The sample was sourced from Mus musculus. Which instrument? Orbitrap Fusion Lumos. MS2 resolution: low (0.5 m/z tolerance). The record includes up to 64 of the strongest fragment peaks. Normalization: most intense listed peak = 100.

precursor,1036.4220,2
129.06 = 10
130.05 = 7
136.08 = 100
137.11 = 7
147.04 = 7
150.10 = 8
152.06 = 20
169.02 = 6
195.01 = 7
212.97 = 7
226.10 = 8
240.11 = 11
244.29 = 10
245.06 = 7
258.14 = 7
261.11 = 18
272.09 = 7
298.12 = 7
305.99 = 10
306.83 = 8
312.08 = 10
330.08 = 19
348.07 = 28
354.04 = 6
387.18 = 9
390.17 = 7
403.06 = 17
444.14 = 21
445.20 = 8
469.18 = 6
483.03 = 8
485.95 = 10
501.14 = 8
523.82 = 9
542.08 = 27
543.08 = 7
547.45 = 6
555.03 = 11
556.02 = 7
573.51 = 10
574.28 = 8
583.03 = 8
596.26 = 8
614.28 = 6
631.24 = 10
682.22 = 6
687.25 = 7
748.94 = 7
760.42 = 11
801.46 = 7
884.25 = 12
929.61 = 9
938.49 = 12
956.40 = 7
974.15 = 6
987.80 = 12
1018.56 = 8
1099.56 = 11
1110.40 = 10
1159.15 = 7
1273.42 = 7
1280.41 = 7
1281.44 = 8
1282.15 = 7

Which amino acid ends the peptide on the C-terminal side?
Lysine (K)

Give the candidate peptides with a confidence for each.
KEEGEQEVAVDEGS[Phospho]DENK (0.99)

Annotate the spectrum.
y1-H2O = 129.06, y1 = 147.04, b2-H2O = 240.11, y2-NH3 = 244.29, b2 = 258.14, y2 = 261.11, b3 = 387.18, y3 = 390.17, b4 = 444.14, b4 isotope = 445.20, b5 = 573.51, y6-H3PO4 = 631.24, y7-H3PO4 = 760.42, b8 = 929.61, y8-NH3 = 956.40, parent-H3PO4++ = 987.80, b10 = 1099.56, y12-H3PO4 = 1273.42

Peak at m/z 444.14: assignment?
Identity of m/z 444.14: b4 - the first 4 residues (KEEG), charge 1+.